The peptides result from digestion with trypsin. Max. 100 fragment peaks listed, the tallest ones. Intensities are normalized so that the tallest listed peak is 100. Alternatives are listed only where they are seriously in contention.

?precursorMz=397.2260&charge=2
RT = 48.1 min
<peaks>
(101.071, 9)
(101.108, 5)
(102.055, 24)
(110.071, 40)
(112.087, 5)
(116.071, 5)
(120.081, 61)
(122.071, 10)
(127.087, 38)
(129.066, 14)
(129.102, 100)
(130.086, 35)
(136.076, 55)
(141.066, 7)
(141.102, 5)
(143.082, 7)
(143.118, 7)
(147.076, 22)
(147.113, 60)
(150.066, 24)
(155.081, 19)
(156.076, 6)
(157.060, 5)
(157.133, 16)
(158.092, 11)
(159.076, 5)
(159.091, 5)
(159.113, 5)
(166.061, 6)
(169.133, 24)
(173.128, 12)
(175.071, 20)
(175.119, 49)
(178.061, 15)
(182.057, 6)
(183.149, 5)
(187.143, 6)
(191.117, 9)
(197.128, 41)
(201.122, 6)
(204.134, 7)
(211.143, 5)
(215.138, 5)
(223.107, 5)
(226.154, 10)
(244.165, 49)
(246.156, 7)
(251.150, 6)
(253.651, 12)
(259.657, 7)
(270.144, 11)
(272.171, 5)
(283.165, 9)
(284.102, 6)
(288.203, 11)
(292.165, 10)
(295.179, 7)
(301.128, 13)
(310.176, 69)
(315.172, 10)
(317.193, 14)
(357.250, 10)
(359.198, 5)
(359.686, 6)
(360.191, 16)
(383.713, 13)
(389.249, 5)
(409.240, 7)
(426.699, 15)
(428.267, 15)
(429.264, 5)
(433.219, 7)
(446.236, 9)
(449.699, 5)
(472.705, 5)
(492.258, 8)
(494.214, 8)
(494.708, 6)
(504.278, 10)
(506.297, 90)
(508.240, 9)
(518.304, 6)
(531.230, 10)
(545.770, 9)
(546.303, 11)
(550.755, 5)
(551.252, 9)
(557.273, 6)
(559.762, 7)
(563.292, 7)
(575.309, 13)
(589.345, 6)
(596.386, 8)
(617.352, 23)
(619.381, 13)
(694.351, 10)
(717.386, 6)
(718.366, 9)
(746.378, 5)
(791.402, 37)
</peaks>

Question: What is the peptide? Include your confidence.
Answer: SSIPVYK
Probability: 0.98

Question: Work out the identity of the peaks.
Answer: 101.108 = immonium K, 129.102 = y(1)-H2O+, 130.086 = y(1)-NH3+, 136.076 = immonium Y, 147.076 = a(2)+, 147.113 = y(1)+, 157.060 = b(2)-H2O+, 175.071 = b(2)+, 253.651 = y(4)++, 270.144 = b(3)-H2O+, 292.165 = y(2)-H2O+, 310.176 = y(2)+, 360.191 = PVY internal, 409.240 = y(3)+, 506.297 = y(4)+, 619.381 = y(5)+
Probably mixed in: FRELAEEAAR [z=3] - 175.119 = y(1)+, 246.156 = y(2)+, 317.193 = y(3)+, 433.219 = b(3)+, 446.236 = y(4)+, 546.303 = b(4)+, 746.378 = b(6)+